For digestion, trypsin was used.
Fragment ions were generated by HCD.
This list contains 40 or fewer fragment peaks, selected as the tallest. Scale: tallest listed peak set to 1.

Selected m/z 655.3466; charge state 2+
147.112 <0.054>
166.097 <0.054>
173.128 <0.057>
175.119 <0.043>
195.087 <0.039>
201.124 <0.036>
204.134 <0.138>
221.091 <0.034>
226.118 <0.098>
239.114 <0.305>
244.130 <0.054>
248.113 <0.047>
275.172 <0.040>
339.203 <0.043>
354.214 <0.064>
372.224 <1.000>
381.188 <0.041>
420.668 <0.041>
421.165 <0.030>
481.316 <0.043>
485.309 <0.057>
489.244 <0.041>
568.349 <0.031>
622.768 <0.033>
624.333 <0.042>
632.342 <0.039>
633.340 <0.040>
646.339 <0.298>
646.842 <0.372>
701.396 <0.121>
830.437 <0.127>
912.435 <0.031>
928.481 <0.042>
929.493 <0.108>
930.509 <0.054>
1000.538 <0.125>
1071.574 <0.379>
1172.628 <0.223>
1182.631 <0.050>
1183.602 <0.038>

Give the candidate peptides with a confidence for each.
#1 HTAAVELVGAGER [0.99]

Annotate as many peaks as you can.
175.119,y1
226.118,int(TAA-H2O)
239.114,b2
244.130,int(TAA)
381.188,b4
489.244,y5
646.339,precursor-H2O^2
646.842,precursor-NH3^2
701.396,y7
830.437,y8
929.493,y9
1000.538,y10
1071.574,y11
1172.628,y12

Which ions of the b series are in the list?
b2 and b4.

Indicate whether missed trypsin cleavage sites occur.
No site was missed.

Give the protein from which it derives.
Outer membrane receptor for transport of vitamin B12, E colicins, and bacteriophage BF23 (btuB, Q6MHH3, Bdellovibrio bacteriovorus), residues 528 to 540.

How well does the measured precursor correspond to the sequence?
The m/z calculates to 655.3466, so the error is 0.0 ppm.